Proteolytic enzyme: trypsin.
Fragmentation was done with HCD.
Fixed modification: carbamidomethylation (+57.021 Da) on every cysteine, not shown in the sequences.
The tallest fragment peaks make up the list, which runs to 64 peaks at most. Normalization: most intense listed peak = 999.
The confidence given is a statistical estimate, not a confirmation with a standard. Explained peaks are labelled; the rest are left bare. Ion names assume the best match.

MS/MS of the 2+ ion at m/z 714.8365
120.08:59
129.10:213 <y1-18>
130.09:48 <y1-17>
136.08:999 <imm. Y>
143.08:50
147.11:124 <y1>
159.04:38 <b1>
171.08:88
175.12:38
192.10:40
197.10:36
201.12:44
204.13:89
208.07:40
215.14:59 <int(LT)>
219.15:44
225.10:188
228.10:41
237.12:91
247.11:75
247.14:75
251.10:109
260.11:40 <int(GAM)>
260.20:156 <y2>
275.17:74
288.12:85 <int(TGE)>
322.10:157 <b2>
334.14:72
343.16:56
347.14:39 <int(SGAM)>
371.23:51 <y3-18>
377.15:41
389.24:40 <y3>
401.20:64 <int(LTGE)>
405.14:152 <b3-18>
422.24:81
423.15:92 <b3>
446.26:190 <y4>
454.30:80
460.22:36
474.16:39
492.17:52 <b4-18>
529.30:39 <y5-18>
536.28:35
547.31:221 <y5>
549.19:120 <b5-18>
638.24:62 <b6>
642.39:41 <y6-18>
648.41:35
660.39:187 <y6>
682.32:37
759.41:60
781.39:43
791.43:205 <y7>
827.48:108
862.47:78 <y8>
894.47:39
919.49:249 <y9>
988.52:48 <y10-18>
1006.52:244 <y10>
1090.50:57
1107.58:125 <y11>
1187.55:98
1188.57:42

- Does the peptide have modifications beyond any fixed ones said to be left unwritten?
  Yes, this peptide carries carbamylation on the N-terminus.

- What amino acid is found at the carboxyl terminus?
  Lysine, written K.

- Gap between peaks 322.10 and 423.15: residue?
  A gap of 101.05 fits threonine (T), residue mass 101.05.

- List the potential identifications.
  (carb)-DYTSGAMLTGELK, probability 99%

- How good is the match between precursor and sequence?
  The calculated value is m/z 714.8374, and the resulting error is -1.3 ppm.

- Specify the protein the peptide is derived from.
  Tryptophan--tRNA ligase, cytoplasmic (WARS1, P23381), residues 419 to 431.

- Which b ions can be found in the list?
  b1, b2, b3 and b6.

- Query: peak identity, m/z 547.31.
  The m/z 547.31 peak is y5, meaning the last 5 residues (TGELK), charge 1+.